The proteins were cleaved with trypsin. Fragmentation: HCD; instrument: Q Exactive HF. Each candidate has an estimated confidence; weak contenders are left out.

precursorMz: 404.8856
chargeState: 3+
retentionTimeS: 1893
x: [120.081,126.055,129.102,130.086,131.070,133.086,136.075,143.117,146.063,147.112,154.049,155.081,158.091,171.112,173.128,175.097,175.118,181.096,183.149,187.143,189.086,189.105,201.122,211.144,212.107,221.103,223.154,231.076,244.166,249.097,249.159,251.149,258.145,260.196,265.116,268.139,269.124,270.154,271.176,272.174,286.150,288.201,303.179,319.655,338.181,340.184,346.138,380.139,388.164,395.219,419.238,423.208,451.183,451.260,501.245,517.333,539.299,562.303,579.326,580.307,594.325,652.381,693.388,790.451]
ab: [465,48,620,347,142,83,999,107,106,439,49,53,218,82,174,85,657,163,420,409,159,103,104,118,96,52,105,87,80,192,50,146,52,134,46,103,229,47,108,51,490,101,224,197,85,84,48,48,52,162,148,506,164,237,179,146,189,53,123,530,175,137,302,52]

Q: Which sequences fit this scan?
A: ERHPLEYLR
Chance of being right: 0.99

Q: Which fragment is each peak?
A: 175.118: y1 | 288.201: y2 | 451.260: y3 | 580.307: y4 | 693.388: y5 | 790.451: y6 | 286.150: b2 | 423.208: b3 | 212.107: b3++ | 158.091: y1-NH3 | 271.176: y2-NH3 | 562.303: y4-H2O | 268.139: b2-H2O | 269.124: b2-NH3 | 340.184: int PLE | 136.075: imm Y